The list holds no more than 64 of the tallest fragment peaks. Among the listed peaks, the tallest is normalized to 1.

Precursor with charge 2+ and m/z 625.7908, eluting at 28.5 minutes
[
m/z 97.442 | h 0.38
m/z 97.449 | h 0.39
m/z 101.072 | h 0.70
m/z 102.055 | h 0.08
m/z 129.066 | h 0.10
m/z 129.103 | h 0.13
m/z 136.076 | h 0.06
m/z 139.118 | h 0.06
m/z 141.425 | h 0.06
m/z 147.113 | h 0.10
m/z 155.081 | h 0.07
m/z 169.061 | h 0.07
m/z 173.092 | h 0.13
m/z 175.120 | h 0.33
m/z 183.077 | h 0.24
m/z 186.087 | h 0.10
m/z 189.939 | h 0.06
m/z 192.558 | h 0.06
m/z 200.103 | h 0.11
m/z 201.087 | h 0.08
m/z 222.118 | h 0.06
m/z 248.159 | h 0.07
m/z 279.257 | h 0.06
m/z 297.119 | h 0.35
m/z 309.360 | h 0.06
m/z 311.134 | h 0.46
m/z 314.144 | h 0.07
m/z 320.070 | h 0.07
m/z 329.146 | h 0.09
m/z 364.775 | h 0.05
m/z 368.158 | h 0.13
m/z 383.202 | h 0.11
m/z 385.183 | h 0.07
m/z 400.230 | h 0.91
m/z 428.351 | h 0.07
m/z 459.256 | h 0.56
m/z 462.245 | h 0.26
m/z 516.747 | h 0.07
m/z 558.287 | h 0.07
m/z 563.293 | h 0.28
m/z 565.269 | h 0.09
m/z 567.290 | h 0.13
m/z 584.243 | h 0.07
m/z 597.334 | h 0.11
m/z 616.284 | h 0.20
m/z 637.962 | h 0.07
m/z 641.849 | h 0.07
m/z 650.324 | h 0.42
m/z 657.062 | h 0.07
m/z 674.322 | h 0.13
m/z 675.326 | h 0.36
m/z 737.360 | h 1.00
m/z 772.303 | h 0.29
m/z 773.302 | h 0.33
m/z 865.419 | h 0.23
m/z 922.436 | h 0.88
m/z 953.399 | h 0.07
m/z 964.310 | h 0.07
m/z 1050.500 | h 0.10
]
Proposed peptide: EAQGQSSYPQR (confidence 99%)
PTMs: none
Calculated monoisotopic mass: 1249.5687 Da
Error: -1.3 ppm
Intensity explained: 56%
Neutral mass: 1249.567 Da
Labelled peaks: y1 at 175.120, y3 at 400.230, y4 at 563.293, y5 at 650.324, y6 at 737.360, y7 at 865.419, y8 at 922.436, y9 at 1050.500, b2 at 201.087, b3 at 329.146, y3-17 at 383.202, y9-18^2 at 516.747, b2-18 at 183.077, b3-18 at 311.134, b4-18 at 368.158, a1 at 102.055, a2 at 173.092, int(QG) at 186.087, int(AQ) at 200.103, int(QGQ) at 314.144, int(AQGQ) at 385.183, Imm-Q at 101.072, Imm-Y at 136.076

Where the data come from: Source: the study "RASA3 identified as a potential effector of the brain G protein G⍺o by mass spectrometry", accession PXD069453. Organism of origin: Mus musculus. Digestion of the proteins employed trypsin. Precursors were fragmented using HCD; instrument: Q Exactive Plus.